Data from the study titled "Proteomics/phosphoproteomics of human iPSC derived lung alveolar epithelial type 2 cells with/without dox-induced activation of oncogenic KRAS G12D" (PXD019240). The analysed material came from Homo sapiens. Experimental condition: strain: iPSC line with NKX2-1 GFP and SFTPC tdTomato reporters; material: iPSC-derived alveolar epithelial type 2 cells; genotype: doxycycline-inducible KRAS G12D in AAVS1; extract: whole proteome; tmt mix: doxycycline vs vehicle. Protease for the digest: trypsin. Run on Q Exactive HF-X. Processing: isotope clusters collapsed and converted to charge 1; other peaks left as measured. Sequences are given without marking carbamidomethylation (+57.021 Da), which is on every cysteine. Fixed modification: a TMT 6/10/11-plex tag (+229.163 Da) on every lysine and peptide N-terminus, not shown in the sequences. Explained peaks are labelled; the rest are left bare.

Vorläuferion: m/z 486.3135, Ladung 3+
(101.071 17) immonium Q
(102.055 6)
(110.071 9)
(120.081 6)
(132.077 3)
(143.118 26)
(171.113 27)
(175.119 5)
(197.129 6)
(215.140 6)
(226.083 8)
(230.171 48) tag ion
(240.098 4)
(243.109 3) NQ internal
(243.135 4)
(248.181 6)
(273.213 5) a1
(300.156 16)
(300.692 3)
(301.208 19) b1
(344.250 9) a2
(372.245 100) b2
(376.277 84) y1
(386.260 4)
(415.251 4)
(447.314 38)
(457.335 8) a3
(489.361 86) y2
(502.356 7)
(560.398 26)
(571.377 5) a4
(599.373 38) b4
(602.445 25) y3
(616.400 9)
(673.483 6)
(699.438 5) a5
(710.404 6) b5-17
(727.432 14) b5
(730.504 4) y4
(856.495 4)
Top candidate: AALNQQILK, probability 0.99
PTMs: only the fixed ones | Monoisotopic mass: 1455.9179 Da | Error: +0.5 ppm | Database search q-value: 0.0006 | Source protein: Rhophilin-2 (RHPN2, Q8IUC4) | Location: 41-49 | Residues the ladder does not order: L3-N4